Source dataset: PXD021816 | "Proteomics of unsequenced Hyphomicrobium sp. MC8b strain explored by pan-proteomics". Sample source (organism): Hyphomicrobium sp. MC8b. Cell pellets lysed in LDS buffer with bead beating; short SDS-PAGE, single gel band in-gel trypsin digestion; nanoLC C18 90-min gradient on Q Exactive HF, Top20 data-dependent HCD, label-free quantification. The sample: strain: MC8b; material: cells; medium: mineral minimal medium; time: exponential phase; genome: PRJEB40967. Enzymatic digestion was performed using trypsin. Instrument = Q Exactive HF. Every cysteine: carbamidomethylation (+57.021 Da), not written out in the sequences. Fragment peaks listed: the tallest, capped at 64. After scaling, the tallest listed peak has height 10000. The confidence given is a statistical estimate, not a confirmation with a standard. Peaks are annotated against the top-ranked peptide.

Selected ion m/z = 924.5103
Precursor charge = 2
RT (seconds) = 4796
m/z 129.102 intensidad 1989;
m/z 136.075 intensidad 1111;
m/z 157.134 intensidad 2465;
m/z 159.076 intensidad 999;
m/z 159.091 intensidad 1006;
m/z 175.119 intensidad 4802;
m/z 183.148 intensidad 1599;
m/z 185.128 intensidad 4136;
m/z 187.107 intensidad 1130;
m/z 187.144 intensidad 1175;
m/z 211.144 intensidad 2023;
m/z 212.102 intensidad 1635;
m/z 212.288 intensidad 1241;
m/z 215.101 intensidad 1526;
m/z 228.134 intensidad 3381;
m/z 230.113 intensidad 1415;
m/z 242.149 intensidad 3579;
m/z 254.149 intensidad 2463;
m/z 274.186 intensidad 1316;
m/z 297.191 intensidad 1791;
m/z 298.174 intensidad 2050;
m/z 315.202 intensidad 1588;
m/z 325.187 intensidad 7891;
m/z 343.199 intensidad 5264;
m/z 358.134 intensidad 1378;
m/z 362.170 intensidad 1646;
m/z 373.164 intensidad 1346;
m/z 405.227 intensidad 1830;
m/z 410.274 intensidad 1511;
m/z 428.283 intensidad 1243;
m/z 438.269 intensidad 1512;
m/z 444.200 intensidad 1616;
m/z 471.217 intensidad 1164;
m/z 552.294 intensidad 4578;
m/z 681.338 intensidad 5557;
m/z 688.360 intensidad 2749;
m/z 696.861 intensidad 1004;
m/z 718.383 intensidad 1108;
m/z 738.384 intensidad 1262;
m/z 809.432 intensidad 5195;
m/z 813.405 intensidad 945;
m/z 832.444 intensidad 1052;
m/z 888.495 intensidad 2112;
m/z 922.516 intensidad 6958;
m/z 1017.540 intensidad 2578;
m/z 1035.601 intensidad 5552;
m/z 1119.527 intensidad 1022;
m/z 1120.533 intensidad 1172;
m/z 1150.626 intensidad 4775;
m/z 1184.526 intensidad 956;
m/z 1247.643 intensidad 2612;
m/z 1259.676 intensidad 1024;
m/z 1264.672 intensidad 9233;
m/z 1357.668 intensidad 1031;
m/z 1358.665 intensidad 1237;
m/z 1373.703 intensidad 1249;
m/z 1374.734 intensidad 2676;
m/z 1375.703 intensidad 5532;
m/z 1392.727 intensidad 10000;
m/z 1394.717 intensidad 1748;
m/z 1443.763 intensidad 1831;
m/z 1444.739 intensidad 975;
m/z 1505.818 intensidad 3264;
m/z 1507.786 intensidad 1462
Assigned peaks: a(2) (157.134), int GT (159.076), y(1) (175.119), b(2) (185.128), int AGT-H2O (212.102), int AGT (230.113), b(3) (242.149), y(2) (274.186), a(4) (315.202), b(4)-H2O (325.187), b(4) (343.199), int QND (358.134), y(3) (405.227), b(5)-H2O (438.269), int IQND (471.217), y(4) (552.294), y(5) (681.338), y(11)-NH3^2+ (688.360), y(11)^2+ (696.861), y(6) (809.432), b(8) (813.405), y(14)^2+ (832.444), y(7) (922.516), y(8) (1035.601), y(9) (1150.626), y(10)-NH3 (1247.643), y(10) (1264.672), y(11)-NH3 (1375.703), y(11) (1392.727), y(12) (1505.818)
Plausible peptides: {"LAGTIQNDILKEFMVR": "99%"}
PTMs: none
Monoisotopic mass: 1846.9975 Da
Mass error: +4.6 ppm
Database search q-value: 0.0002
Neutral mass: 1847.006 Da